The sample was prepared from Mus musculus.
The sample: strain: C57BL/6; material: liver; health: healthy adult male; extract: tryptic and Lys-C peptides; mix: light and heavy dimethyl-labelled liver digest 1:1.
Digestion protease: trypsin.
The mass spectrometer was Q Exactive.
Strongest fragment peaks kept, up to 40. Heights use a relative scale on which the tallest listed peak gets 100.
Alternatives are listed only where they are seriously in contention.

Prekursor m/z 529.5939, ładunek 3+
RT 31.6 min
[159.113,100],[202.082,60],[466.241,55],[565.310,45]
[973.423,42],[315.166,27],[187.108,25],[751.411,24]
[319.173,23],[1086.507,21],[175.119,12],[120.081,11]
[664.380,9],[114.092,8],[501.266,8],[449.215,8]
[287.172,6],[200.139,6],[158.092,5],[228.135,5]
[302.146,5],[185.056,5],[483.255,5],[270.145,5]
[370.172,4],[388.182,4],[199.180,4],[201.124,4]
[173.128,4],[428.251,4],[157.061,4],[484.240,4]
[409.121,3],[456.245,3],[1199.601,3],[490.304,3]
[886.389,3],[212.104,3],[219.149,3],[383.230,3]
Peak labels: 120.081: Imm-F, 158.092: y1-NH3, 159.113: a2, 175.119: y1, 187.108: b2, 200.139: int. NI-CO, 202.082: int. SN, 228.135: int. NI, 302.146: y3-NH3, 315.166: int. SNI, 319.173: y3, 370.172: b4-H2O, 388.182: b4, 409.121: int. C(cys)SV, 428.251: int. SNII, 449.215: y4-NH3, 466.241: y4, 483.255: b5-H2O, 484.240: b5-NH3, 501.266: b5, 565.310: y5, 664.380: y6, 751.411: y7, 973.423: y8, 1086.507: y9, 1199.601: y10
Top candidate: SVSNIIC(cys)SVVFGSR (90%)
Mods: cysteinylation on C7; Chemical formula: C66H111N19O22S2; Calculated mass: 1585.7592 Da; Precursor mass error: +0.4 ppm; Backbone bonds with an ion: 10 of 13; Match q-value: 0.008; Organism: Mus musculus; Neutral mass: 1585.760 Da; Residues the ladder does not order: S1-V2, S3-N4, G12-S13